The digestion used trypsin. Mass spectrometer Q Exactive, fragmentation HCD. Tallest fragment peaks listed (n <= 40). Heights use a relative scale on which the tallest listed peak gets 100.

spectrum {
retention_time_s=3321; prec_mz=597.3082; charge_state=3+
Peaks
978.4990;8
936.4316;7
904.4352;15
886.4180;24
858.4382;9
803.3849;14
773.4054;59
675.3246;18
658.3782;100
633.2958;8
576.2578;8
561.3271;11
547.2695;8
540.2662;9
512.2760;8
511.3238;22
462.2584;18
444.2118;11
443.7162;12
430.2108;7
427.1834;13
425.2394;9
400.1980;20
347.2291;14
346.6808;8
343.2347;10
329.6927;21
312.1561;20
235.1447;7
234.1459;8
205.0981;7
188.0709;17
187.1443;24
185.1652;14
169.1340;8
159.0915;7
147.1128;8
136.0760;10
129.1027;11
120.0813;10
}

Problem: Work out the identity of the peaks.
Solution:
  147.11 y1 +K
  234.15 y2 +S
  347.23 y3 +L
  462.26 y4 +D
  561.33 y5 +V
  658.38 y6 +P
  329.69 y6^2
  773.41 y7 +D
  400.20 b3 +VYH
  547.27 b4 +F
  675.32 b5 +Q
  803.38 b6 +Q
  904.44 b7 +T
  129.10 y1-18
  886.42 b7-18
  443.72 b7-18^2
  444.21 b7-17^2
  235.14 a2
  312.16 internal DPV
  425.24 internal IDPV
  427.18 internal DPVD
  512.28 internal PVDLS
  576.26 internal YHFQ
  120.08 Imm-F
  136.08 Imm-Y

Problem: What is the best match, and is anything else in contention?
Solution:
- VYHFQQTIDPVDLSK (confident)

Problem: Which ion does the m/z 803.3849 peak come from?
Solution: What appears at m/z 803.3849 is b6, namely the first 6 residues (VYHFQQ), charge 1+.

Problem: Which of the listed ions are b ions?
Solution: b3, b4, b5, b6 and b7.